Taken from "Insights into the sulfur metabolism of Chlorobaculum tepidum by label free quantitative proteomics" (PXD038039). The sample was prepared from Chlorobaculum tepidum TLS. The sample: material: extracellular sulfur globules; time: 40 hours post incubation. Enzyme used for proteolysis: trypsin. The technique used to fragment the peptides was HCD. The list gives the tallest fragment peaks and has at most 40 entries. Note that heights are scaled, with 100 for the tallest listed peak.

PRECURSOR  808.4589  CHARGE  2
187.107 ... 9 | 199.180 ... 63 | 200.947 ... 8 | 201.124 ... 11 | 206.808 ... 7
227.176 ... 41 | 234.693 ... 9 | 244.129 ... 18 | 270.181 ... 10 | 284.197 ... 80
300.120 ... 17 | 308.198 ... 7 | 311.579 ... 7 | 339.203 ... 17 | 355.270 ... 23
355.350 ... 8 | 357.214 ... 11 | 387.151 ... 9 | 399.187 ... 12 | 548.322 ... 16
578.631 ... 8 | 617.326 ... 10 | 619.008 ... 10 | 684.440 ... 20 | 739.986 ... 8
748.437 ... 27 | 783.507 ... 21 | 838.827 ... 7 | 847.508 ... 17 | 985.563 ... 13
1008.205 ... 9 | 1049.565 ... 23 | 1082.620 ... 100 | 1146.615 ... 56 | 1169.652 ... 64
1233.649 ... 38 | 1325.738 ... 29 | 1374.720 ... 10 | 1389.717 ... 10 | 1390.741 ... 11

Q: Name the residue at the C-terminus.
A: R (arginine).

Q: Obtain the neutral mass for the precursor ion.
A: In daltons, 1614.903, from (m/z − 1.00728) × 2.

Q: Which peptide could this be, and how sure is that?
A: ILGVSPSDVSILM[Oxidation]IR (prob. 0.99)

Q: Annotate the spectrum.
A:
m/z 187.107: internal-VS
m/z 199.180: a2+
m/z 201.124: internal-SI
m/z 227.176: b2+
m/z 244.129: internal-GVS
m/z 270.181: internal-LGV
m/z 284.197: b3+
m/z 300.120: internal-PSD
m/z 357.214: internal-LGVS
m/z 387.151: internal-SPSD
m/z 399.187: internal-PSDV
m/z 548.322: y4+
m/z 617.326: y11++
m/z 684.440: y6-CH4SO+
m/z 748.437: y6+
m/z 783.507: y7-CH4SO+
m/z 847.508: y7+
m/z 985.563: y9-CH4SO+
m/z 1049.565: y9+
m/z 1082.620: y10-CH4SO+
m/z 1146.615: y10+
m/z 1169.652: y11-CH4SO+
m/z 1233.649: y11+
m/z 1325.738: y13-CH4SO+

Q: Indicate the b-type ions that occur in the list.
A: b2 and b3.